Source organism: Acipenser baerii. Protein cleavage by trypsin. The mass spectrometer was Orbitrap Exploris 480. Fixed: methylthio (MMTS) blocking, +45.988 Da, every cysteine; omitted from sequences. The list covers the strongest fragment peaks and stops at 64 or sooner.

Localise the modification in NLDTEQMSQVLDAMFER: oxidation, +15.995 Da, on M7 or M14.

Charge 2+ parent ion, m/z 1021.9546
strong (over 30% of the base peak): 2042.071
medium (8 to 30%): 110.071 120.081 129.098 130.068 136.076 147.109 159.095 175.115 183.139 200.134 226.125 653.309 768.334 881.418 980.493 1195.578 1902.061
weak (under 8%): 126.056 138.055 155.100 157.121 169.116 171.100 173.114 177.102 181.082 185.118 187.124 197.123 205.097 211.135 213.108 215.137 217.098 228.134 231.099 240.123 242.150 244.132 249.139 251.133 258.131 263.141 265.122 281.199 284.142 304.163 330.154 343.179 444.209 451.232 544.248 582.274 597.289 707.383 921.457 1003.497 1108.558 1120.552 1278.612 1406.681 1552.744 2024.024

M7 bears the modification, and the peptide is NLDTEQM(ox)SQVLDAMFER. y5 at 653.309, y7 at 881.418 and y10 at 1195.578 can be matched with the modification on M7, but not with it on M14.

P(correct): 99%
Fragment matches:
y2	304.163
y3	451.232
y4	582.274
y5	653.309
y6	768.334
y7	881.418
y8	980.493
y9	1108.558
y10	1195.578
b2	228.134
b4	444.209
y11-CH4SO	1278.612
y12-CH4SO	1406.681
immonium F	120.081